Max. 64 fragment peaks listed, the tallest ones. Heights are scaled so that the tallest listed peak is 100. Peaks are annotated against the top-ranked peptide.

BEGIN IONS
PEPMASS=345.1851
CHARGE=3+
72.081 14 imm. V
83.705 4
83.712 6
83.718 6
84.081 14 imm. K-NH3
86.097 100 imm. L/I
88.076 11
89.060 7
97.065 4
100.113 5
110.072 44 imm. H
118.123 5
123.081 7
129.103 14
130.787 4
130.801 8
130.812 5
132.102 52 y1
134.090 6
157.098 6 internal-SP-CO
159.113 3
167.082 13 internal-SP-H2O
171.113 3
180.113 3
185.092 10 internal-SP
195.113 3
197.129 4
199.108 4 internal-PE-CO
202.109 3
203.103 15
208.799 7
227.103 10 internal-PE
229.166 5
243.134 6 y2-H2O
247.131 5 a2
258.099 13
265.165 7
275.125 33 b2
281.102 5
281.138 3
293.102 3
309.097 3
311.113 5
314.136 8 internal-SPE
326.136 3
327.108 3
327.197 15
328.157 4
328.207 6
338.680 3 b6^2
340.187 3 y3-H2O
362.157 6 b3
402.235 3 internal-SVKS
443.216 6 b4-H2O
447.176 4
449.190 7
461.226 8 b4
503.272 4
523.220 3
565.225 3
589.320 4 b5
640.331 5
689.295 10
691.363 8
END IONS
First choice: HHSVKSPEL 99%
Mods: none
Theoretical neutral mass: 1032.5352 Da
Explained intensity: 58%
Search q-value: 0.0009
Protein: Uncharacterized protein C9orf43 (C9orf43, Q8TAL5)
Taxon: Homo sapiens
Observed mass: 1032.533 Da
Order taken from the database: P7-E8

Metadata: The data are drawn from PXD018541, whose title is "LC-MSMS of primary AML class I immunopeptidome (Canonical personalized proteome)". Source organism: Homo sapiens. Sample details: material: leukemic blasts; clinical group: acute myeloid leukemia; extract: MHC class I peptides. Digestion: none; peptides measured without protease treatment. Mass spectrometer: Q Exactive HF.